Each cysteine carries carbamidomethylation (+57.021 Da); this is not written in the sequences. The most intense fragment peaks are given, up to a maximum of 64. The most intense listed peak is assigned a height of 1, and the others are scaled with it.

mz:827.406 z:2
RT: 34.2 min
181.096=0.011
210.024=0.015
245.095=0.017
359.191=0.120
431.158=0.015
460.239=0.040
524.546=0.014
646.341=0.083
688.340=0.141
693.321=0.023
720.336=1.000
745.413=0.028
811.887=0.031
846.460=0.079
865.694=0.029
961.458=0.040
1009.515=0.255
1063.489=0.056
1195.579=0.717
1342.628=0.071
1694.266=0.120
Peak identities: {"PM[Oxidation] internal": 245.10, "y3": 359.19, "PM[Oxidation]GE internal": 431.16, "y4": 460.24, "y6": 646.34, "y13-CH4SO^2": 688.34, "y13^2": 720.34, "y7": 745.41, "y8": 846.46, "y9": 1009.52, "y11": 1195.58, "y12": 1342.63}
Top hit: LTPM[Oxidation]GEYTVSVTPDK
Confidence: 0.99
Elemental formula: C72H116N16O26S; Measured neutral mass: 1652.797 Da; Residues the ladder does not order: L1-T2, G5-E6, S10-V11, P13-K15

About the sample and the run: Enzyme: trypsin. Recorded on Q Exactive.